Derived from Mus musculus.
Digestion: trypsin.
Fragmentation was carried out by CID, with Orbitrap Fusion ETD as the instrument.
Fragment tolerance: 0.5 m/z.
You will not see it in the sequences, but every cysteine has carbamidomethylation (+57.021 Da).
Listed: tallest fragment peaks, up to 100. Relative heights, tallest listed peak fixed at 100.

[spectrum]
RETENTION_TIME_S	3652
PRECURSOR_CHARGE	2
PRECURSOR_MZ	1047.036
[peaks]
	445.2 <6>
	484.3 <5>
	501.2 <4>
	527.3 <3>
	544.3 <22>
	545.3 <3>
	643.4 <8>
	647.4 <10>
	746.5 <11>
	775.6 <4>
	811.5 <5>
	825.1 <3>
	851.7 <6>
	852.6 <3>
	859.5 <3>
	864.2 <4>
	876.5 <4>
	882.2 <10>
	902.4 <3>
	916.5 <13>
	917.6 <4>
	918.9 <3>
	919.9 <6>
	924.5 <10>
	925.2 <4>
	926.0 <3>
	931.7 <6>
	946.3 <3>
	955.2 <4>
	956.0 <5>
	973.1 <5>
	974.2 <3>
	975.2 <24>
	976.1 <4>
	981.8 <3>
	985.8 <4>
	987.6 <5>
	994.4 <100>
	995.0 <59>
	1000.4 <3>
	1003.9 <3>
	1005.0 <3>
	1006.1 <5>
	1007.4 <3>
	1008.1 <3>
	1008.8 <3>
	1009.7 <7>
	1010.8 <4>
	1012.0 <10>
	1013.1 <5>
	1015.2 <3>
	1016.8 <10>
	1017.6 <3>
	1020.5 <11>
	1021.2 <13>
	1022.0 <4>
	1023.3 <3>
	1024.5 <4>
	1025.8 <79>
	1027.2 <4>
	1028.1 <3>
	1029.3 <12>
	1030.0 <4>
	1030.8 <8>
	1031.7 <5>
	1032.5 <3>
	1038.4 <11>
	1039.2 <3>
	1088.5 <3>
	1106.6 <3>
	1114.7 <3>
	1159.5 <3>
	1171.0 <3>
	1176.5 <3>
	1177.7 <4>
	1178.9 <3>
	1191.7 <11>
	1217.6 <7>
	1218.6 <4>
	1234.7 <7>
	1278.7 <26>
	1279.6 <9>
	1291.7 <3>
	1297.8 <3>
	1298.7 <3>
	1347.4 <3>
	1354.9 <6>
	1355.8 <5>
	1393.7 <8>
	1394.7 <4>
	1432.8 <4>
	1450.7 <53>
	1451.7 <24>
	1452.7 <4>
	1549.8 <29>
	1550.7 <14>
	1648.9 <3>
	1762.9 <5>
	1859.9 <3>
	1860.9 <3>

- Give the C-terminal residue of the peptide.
  That is lysine (K).

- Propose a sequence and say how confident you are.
  - [+43.0058]-TSVNVVGDSFGAGIVYHLSK (highly likely, 85%)

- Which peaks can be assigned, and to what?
  y4 at 484.3; y5 at 647.4; y6 at 746.5; y7 at 859.5; y8 at 916.5; y9 at 987.6; y11 at 1191.7; y12 at 1278.7; y13 at 1393.7; y14 at 1450.7; y15 at 1549.8; y16 at 1648.9; y17 at 1762.9; y17 2+ at 882.2; y19 2+ at 975.2; b4 at 445.2; b5 at 544.3; b6 at 643.4; b9 at 902.4; b11 at 1106.6; b13 at 1234.7; b18 at 1859.9; y14-H2O at 1432.8; b5-NH3 at 527.3; b11-H2O at 1088.5; b13-NH3 at 1217.6; parent-H2O 2+ at 1038.4; b5 isotope at 545.3; y8 isotope at 917.6; b13-NH3 isotope at 1218.6; y12 isotope at 1279.6; y13 isotope at 1394.7; y14 isotope at 1451.7; y15 isotope at 1550.7; b18 isotope at 1860.9

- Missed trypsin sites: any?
  Zero.

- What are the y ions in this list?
  y4, y5, y6, y7, y8, y9, y11, y12, y13, y14, y15, y16, y17 and y19.

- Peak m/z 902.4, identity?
  The ion b9 accounts for m/z 902.4: the first 9 residues (TSVNVVGDS), charge 1+.

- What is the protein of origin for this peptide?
  Excitatory amino acid transporter 2 (Slc1a2, P43006), residues 478 to 497; the same sequence is also encoded elsewhere (other genes: 2).